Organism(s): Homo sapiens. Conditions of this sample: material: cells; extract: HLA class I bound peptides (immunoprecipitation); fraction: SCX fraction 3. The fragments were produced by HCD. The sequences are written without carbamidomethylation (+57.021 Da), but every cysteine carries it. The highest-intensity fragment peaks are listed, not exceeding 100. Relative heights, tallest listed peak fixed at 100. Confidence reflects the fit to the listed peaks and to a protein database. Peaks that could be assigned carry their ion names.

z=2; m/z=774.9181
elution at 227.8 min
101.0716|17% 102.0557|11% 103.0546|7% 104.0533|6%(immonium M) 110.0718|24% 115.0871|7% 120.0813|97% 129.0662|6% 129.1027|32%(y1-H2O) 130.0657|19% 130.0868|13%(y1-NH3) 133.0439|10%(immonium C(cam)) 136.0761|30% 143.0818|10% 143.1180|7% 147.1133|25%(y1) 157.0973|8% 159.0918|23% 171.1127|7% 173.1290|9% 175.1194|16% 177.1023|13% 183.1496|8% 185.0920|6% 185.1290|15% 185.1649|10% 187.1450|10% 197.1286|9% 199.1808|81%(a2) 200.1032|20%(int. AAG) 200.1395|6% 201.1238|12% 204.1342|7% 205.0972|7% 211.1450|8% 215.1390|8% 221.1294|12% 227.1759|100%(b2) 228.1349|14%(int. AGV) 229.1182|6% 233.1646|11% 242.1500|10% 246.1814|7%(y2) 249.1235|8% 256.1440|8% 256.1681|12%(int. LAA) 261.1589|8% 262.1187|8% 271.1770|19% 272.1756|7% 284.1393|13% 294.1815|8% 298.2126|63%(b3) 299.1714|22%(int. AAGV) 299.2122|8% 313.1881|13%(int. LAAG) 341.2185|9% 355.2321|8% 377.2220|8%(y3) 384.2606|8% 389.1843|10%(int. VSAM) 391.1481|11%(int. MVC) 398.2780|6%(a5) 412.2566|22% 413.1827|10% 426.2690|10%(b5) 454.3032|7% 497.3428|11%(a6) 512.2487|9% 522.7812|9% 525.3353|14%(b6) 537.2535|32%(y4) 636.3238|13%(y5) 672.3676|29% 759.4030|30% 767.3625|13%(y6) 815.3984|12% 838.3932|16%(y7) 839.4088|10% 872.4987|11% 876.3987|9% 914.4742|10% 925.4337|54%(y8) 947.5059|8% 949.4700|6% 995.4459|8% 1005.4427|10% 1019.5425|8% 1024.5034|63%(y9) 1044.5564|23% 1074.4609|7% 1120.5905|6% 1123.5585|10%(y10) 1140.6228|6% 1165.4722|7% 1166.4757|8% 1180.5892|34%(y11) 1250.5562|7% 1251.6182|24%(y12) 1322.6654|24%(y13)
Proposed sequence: LLAAGVVSAMVCMVK, confident
PTMs: only the fixed ones
Chemical formula: C67H121N17O18S3
Monoisotopic mass: 1547.8238 Da
Error: -1.4 ppm
Protein's organism: Homo sapiens
Order not fixed by the main ion series: none